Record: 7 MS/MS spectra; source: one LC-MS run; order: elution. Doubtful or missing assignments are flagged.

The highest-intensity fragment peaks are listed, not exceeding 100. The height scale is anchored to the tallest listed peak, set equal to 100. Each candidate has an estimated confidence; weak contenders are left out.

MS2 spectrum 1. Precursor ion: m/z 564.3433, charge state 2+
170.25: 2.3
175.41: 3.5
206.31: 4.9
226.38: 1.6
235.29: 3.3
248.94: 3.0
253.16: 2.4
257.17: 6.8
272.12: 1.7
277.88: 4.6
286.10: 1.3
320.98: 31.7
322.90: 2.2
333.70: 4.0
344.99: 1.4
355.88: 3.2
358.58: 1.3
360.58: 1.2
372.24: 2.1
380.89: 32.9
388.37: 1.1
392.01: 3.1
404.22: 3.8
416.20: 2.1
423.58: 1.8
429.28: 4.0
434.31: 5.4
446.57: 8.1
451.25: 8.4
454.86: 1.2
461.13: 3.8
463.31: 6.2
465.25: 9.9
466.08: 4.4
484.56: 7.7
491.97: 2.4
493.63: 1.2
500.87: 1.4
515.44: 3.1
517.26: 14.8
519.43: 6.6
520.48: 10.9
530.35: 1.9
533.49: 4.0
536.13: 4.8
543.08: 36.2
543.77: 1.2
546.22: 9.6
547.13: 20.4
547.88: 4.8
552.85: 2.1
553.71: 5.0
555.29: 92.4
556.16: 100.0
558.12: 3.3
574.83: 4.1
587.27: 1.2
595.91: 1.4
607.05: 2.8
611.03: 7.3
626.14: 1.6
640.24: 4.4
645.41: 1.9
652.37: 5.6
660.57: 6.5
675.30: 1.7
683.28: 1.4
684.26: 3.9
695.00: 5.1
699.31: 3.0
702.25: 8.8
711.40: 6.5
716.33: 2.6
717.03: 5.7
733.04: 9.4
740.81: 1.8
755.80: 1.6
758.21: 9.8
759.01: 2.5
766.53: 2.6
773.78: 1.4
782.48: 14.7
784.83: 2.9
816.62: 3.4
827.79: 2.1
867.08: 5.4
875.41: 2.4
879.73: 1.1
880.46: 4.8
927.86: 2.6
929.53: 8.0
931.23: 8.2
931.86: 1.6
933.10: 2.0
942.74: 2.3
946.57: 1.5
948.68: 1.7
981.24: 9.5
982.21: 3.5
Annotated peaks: y4 416.20; y5 +T 517.26; y7 +LK 758.21; b6 611.03; b10 981.24; b5-H2O 465.25; parent-H2O++ 555.29; parent-NH3++ 556.16; y7 isotope 759.01; b10 isotope 982.21
Rank 1: QGALLKTPTAK, probability 30%

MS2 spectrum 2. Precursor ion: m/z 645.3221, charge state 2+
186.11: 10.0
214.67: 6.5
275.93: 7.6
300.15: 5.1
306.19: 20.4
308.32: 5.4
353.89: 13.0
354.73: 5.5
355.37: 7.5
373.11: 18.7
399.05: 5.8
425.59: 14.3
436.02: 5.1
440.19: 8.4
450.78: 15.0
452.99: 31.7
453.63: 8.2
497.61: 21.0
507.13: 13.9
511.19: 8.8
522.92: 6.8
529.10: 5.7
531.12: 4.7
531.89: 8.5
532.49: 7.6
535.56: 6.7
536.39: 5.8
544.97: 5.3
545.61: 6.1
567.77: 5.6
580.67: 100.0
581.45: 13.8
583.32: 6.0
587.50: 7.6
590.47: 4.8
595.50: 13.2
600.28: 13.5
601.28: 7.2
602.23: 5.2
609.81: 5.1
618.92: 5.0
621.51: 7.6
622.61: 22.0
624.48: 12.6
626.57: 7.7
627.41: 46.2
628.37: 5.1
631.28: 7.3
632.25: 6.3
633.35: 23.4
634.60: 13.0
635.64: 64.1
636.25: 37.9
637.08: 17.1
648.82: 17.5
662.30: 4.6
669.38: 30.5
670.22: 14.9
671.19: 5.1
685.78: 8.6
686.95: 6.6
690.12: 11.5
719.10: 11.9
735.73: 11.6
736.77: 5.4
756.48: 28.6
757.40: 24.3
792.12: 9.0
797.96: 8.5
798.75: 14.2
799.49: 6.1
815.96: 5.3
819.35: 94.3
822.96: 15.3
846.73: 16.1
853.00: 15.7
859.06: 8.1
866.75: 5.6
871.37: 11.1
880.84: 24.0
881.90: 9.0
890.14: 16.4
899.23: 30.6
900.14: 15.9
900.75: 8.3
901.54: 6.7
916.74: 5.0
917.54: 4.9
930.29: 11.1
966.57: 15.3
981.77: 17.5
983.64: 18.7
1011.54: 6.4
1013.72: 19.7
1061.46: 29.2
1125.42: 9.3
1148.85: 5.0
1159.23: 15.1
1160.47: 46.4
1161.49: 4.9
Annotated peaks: y2 +EK 275.93; y3 +P 373.11; y7 819.35; y10 +GNA 1061.46; y11 +V 1160.47; y11++ 580.67; b11-H2O 1125.42; parent-H2O++ 636.25; y11 isotope 1161.49
Rank 1: EVGNAPVSYPEK, probability 75%

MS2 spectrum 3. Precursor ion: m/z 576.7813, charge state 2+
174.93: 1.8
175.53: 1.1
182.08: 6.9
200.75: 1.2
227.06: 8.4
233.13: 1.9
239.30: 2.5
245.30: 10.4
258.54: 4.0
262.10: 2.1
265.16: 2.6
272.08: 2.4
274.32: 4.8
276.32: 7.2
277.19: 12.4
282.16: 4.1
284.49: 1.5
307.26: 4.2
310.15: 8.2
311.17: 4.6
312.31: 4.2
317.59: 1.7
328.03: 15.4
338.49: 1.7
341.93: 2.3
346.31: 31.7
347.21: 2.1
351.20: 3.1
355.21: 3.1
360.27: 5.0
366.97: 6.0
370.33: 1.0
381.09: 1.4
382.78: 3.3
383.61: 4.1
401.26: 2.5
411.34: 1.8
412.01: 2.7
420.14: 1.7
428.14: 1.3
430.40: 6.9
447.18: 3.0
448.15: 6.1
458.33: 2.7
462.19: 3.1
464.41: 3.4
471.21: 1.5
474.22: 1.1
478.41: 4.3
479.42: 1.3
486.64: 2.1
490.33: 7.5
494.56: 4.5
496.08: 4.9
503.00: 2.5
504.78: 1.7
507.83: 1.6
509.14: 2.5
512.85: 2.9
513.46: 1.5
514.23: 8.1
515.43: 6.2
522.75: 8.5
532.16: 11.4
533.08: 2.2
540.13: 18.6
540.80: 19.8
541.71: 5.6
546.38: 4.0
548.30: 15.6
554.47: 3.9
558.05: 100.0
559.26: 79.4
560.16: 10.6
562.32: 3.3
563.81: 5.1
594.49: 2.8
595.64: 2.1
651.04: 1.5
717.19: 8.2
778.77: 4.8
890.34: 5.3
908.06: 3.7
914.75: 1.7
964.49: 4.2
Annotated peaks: -
Rank 1: not identified

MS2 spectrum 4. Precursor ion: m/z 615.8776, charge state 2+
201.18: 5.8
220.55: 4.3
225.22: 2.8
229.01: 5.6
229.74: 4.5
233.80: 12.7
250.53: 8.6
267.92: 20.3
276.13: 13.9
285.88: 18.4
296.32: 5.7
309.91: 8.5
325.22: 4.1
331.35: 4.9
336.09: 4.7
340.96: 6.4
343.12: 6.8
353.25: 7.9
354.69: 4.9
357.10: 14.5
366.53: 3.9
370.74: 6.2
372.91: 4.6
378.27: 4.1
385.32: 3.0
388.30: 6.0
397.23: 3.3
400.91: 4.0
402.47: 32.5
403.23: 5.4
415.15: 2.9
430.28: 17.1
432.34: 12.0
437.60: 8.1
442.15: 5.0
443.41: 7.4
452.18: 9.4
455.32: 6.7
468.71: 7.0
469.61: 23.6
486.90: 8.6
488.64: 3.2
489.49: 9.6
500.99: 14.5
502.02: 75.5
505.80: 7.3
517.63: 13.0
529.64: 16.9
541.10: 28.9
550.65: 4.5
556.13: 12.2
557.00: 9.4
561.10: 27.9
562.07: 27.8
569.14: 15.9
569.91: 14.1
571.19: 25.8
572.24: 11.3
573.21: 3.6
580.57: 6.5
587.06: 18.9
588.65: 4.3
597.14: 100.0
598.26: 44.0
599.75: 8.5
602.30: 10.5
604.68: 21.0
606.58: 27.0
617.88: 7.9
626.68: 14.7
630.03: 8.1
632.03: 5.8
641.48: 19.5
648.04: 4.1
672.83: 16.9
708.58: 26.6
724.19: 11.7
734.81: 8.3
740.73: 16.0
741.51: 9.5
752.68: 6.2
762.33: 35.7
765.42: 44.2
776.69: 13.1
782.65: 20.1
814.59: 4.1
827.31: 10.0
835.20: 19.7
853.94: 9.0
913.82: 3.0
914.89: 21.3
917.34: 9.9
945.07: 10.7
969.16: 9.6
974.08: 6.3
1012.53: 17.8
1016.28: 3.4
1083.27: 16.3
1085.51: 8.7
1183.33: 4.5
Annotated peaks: -
Rank 1: none found

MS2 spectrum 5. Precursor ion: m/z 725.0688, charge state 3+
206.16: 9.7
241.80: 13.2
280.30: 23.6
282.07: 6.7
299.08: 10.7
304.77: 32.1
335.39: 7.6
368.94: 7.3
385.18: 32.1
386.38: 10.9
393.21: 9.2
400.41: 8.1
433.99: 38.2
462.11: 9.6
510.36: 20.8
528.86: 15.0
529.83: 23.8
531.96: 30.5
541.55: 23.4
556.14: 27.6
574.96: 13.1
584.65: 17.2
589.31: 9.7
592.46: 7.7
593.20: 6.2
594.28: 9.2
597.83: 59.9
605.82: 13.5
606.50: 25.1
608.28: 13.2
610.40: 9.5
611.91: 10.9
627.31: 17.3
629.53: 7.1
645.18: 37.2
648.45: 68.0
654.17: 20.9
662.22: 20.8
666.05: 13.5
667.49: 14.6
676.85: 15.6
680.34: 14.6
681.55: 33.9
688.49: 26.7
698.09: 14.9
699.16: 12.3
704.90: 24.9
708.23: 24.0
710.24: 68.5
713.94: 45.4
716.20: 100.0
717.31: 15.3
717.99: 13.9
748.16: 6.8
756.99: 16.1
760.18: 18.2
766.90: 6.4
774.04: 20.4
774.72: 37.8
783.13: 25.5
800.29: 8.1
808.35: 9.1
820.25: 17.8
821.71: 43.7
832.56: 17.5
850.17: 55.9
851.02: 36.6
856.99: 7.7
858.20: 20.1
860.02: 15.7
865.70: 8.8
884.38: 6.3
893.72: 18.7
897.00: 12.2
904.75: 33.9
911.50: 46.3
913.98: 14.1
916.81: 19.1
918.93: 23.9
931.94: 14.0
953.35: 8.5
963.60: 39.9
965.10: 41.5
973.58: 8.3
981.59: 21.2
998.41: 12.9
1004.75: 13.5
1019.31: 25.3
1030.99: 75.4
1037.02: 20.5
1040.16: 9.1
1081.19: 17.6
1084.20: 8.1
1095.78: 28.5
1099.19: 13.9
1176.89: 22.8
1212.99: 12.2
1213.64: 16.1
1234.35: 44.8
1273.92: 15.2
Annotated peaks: -
Rank 1: unassigned

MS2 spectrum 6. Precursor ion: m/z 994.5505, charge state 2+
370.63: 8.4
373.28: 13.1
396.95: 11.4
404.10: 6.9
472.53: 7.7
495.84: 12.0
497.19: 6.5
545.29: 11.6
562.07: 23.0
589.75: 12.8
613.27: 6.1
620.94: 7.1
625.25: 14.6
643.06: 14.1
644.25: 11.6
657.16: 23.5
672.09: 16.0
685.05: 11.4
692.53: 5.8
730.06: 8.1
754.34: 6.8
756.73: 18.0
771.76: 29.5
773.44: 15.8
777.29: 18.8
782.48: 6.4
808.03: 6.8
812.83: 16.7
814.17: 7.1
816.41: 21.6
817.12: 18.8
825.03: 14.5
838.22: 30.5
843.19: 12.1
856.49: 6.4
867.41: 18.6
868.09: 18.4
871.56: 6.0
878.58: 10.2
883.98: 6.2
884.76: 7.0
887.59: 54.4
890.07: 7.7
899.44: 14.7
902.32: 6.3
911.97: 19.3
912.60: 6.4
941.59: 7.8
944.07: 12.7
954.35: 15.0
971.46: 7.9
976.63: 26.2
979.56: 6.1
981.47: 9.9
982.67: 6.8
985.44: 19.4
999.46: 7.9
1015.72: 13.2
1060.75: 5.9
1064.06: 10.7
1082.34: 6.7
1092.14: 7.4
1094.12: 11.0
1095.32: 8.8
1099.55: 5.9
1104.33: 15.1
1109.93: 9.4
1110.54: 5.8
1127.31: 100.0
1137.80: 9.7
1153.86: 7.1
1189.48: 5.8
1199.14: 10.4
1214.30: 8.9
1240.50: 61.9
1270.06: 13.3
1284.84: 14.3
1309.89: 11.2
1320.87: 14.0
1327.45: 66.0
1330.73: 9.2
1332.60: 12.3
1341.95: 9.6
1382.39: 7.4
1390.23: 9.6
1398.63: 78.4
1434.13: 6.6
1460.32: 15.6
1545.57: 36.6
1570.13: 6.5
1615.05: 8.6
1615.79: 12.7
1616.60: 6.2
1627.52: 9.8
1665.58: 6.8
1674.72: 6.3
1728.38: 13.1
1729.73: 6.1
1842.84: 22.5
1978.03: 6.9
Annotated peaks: -
Rank 1: unassigned

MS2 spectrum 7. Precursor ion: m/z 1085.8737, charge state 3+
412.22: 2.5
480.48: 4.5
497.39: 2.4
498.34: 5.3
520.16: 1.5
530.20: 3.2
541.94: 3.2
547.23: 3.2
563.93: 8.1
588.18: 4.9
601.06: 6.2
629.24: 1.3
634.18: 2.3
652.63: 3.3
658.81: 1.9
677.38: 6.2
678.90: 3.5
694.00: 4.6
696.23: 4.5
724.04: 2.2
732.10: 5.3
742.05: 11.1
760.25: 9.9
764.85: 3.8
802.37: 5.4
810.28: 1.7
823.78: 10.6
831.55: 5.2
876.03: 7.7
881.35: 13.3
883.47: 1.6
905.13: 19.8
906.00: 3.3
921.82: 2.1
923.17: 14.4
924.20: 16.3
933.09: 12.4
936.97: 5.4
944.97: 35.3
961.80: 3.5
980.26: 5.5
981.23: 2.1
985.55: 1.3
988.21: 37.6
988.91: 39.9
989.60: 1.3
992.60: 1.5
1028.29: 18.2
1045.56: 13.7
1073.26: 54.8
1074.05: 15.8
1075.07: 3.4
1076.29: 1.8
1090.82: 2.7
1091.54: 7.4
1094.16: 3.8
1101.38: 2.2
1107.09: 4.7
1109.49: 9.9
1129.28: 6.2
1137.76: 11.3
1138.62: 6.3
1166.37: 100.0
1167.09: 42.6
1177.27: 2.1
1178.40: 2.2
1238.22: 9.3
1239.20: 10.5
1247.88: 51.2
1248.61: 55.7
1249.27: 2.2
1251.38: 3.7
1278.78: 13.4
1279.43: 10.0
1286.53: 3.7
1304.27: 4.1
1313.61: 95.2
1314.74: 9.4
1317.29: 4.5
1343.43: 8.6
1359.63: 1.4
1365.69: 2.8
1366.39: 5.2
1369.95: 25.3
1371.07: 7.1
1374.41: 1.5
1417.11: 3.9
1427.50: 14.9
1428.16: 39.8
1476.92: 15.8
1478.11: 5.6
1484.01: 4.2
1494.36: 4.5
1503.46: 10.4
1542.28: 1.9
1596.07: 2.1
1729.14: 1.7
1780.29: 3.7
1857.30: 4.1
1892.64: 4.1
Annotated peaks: y15++ 831.55; y17++ +QV 944.97; y18++ +S 988.91; y20++ +GI 1073.26; y23++ +YGE 1248.61; y24++ +M 1313.61; y25++ +I 1369.95; y26++ +D 1428.16; y28+++ +EV 1028.29; b6 629.24; b7 +M 760.25; b8 +Y 923.17; b10 +GE 1109.49; b12 +GI 1279.43; y23-H2O++ 1239.20; b10-H2O 1091.54; y16++ or b17-H2O++ 881.35; b11 or y22++ 1166.37
Rank 1: TAEVDIMYGEGISQVGEIIDMASEKDIVNK at M+1, probability 90%
Theoretical neutral mass: 3253.5734 Da

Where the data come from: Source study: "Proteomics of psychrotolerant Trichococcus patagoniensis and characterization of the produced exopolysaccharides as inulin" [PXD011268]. The material is from Trichococcus patagoniensis. Sample conditions: strain: DSM 18806T; material: cells; treatment: growth at 30 °C; extract: French press lysate, in-gel tryptic digest; fraction: gel slice b. Peptides were produced with trypsin as the protease. The fragmentation method was CID, and the measurements were made on LTQ Orbitrap. Fragments were measured at unit resolution, so match them within 0.5 m/z.